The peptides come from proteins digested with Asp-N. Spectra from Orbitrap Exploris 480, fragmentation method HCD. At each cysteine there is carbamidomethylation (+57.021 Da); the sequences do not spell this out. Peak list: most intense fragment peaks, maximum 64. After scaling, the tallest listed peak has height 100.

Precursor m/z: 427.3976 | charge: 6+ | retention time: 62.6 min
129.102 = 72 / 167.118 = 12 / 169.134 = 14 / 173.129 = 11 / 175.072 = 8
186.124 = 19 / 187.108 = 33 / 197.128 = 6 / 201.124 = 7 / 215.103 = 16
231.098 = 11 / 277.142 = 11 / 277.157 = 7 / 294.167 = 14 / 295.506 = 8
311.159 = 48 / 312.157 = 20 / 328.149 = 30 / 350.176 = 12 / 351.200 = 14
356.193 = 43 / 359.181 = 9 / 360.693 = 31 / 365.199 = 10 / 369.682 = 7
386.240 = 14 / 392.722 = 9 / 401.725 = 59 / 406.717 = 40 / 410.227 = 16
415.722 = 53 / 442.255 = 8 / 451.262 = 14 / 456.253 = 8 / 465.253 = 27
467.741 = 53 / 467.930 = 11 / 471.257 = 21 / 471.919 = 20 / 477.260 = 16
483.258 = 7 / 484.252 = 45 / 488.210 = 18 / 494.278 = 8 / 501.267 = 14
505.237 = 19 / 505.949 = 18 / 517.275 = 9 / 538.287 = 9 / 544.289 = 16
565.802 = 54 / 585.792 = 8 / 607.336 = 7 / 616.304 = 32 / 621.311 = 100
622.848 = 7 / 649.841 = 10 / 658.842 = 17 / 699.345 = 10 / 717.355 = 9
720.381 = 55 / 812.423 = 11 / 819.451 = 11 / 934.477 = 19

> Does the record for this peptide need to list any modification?
None to report.

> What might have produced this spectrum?
DRSEKLTVDSGKLPVDVVHRPPD 99%

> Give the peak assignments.
621.311 → y5
720.381 → y6
565.802 → y10++
415.722 → b7++
467.741 → y8++
311.159 → y5++
484.252 → y4
356.193 → b6-H2O++
406.717 → b7-H2O++
187.108 → VD-CO internal
616.304 → b5
360.693 → y6++
328.149 → y3
465.253 → b8++
312.157 → PVD internal
934.477 → y8
186.124 → GK internal
505.949 → y14+++
488.210 → b4
658.842 → b12++
544.289 → y15+++
477.260 → b13+++
215.103 → VD internal
410.227 → y7++
294.167 → HR internal
386.240 → SGKL internal
169.134 → PV-CO internal
173.129 → TV-CO internal
819.451 → y7
231.098 → y2
812.423 → b7-H2O
365.199 → b6++
649.841 → b12-H2O++
517.275 → y9++
456.253 → b8-H2O++
585.792 → b11-H2O++
201.124 → TV internal
197.128 → PV internal